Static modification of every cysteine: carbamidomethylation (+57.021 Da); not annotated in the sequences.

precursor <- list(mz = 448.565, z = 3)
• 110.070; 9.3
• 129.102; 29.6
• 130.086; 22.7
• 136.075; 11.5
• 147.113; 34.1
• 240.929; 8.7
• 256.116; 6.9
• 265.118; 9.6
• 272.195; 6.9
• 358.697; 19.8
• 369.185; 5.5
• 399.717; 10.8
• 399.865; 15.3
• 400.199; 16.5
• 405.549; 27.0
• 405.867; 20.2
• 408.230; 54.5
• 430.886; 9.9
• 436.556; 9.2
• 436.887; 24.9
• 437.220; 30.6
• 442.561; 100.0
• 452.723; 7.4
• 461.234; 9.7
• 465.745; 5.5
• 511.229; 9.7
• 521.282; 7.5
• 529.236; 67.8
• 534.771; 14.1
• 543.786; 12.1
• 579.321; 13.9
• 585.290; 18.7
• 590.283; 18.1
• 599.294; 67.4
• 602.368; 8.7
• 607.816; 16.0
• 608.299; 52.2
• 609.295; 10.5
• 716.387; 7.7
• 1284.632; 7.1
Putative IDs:
- EQRDVHRFEK 99%
Mods: none | Theoretical neutral mass: 1342.6742 Da | Cleavages seen: 9 of 9 | Protein's organism: Homo sapiens | Residues the ladder does not order: none
Matched peaks:
• 110.070; 9.3 imm. H
• 129.102; 29.6 y1-H2O
• 130.086; 22.7 y1-NH3
• 136.075; 11.5 unknown
• 147.113; 34.1 y1
• 240.929; 8.7 unknown
• 256.116; 6.9 b4-H2O++
• 265.118; 9.6 b4++
• 272.195; 6.9 unknown
• 358.697; 19.8 y5++
• 369.185; 5.5 unknown
• 399.717; 10.8 y6-NH3++
• 399.865; 15.3 unknown
• 400.199; 16.5 unknown
• 405.549; 27.0 y9+++
• 405.867; 20.2 unknown
• 408.230; 54.5 y6++
• 430.886; 9.9 unknown
• 436.556; 9.2 unknown
• 436.887; 24.9 unknown
• 437.220; 30.6 unknown
• 442.561; 100.0 precursor-H2O+++
• 452.723; 7.4 b7-NH3++
• 461.234; 9.7 b7++
• 465.745; 5.5 y7++
• 511.229; 9.7 b4-H2O
• 521.282; 7.5 unknown
• 529.236; 67.8 b4
• 534.771; 14.1 b8++
• 543.786; 12.1 y8++
• 579.321; 13.9 y4
• 585.290; 18.7 unknown
• 590.283; 18.1 b9-H2O++
• 599.294; 67.4 b9++
• 602.368; 8.7 unknown
• 607.816; 16.0 y9++
• 608.299; 52.2 unknown
• 609.295; 10.5 unknown
• 716.387; 7.7 y5
• 1284.632; 7.1 unknown

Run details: organism=Homo sapiens. Proteolytic enzyme: trypsin. Fragmentation mode: HCD.